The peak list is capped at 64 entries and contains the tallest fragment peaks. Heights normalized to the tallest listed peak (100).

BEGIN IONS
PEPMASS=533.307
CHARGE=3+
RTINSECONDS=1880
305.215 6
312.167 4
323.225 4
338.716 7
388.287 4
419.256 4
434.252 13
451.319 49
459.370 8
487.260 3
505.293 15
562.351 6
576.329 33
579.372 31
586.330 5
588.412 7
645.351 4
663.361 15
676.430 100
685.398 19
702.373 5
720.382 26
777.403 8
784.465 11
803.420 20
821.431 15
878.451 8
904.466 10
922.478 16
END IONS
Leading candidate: (tmtpro)-EAASGTTPQK(tmtpro) (0.99)
PTMs: a TMTpro tag on the N-terminus and a TMTpro tag on K10
Elemental formula: C56[13C]14H118N14[15N]4O23
Theoretical neutral mass: 1596.8968 Da
Share of listed intensity explained: 81%
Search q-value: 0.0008
Protein's organism: Homo sapiens
Observed mass: 1596.899 Da
Order taken from the database: none
Ions assigned:
451.32 → y_1
579.37 → y_2
676.43 → y_3
338.72 → y_3++
434.25 → b_1
505.29 → b_2
576.33 → b_3
663.36 → b_4
720.38 → b_5
821.43 → b_6
922.48 → b_7
562.35 → y_2-NH3
645.35 → b_4-H2O
702.37 → b_5-H2O
803.42 → b_6-H2O
904.47 → b_7-H2O
305.22 → whole tag

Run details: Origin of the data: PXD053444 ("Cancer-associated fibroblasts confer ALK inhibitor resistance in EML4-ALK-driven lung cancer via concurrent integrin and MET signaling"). The origin of the sample is Homo sapiens. The study asks how cancer-associated fibroblasts make EML4-ALK-driven non-small cell lung cancer cells resistant to ALK kinase inhibitors. Cell-type-specific labelling with amino acid precursors (CTAP) was combined with TMTpro 16-plex expression proteomics to compare cancer cells in monoculture and in coculture with fibroblasts, treated with vehicle (DMSO) or an ALK inhibitor, with 4 replicates each. All runs here are high-pH fractions of one multiplexed pool. Urea lysis, reduction/alkylation, Lys-C digestion, TMTpro 16-plex labelling, pooling, high-pH reversed-phase fractionation into 24 concatenated fractions; nanoLC C18 120-min gradient, Q Exactive HF-X, top-20 DDA. The sample: run type: fraction series; extract: whole proteome (no phospho-enrichment); tmt channels: vehicle (DMSO) or ALK inhibitor (AL1), monoculture or coculture with fibroblasts, 4 replicates each; fraction: 11.